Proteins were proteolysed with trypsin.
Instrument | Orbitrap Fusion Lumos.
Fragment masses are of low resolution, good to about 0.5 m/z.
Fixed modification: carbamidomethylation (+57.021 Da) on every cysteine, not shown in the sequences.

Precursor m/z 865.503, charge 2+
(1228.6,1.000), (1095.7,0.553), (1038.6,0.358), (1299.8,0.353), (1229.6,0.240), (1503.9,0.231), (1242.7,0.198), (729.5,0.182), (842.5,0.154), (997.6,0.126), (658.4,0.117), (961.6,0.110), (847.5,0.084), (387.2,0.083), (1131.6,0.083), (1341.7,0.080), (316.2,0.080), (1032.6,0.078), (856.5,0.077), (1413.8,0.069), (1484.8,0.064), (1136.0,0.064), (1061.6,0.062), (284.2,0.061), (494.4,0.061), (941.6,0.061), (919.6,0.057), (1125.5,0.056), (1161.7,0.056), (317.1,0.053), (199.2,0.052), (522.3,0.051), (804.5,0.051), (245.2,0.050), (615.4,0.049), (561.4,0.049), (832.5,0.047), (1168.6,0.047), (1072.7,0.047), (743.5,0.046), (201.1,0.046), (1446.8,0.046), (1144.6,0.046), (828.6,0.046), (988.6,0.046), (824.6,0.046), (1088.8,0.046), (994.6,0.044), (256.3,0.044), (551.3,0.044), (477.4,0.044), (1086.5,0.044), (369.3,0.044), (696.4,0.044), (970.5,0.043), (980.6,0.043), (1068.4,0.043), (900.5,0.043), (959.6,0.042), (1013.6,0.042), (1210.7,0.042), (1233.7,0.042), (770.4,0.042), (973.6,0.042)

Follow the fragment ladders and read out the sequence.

A neutral mass of 1728.991 Da follows from the precursor at m/z 865.503 with charge 2+.

The y ladder begins at 19.018 (water plus a proton) and is read from the C-terminus:
y? 658.4: +639.4 = a stretch that the mass alone does not identify
y? 729.5: +71.1 = A
y? 842.5: +113.0 = L/I
y? 941.6: +99.1 = V
y? 1038.6: +97.0 = P
y? 1095.7: +57.1 = G
y? 1242.7: +147.0 = F
y? 1299.8: +57.1 = G
y? 1446.8: +147.0 = F
y? 1503.9: +57.1 = G
From the last y ion up to MH+: 226.1 = tentatively E + P, or L/I + L/I, order unknown

From the N-terminus, the b series, with one proton (1.007) as its origin:
b? 284.2: +283.2 = tentatively P + W, order unknown
b? 1072.7: +788.5 = a stretch that the mass alone does not identify
b? 1228.6: +155.9 = tentatively R, or G + V, order unknown
Taking water and the last b ion from MH+ leaves 483.4 = a stretch that the mass alone does not identify

The steps fix (226.1 Da)GFGFGPVLA(155.9 Da)(483.4 Da), where a mass stands for residues that they leave open. Leu and Ile weigh the same, so both are written L.

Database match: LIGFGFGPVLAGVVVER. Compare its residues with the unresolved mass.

The gap of 226.1 is LI, calculated 226.168.
The gap of 155.9 is GV, calculated 156.090.
The gap of 483.4 is VVER, calculated 483.281.
Peptide mass: 1728.993 Da (calculated).

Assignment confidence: very high
Explained peaks: 199.2 [a2] | 256.3 [a3] | 284.2 [b3] | 658.4 [y6] | 729.5 [y7] | 824.6 [y8-H2O] | 842.5 [y8] | 856.5 [p-H2O++] | 941.6 [y9] | 973.6 [a10] | 1038.6 [y10] | 1072.7 [b11] | 1095.7 [y11] | 1210.7 [b13-H2O] | 1228.6 [b13] | 1229.6 [b13 13C] | 1242.7 [y12] | 1299.8 [y13] | 1446.8 [y14] | 1503.9 [y15]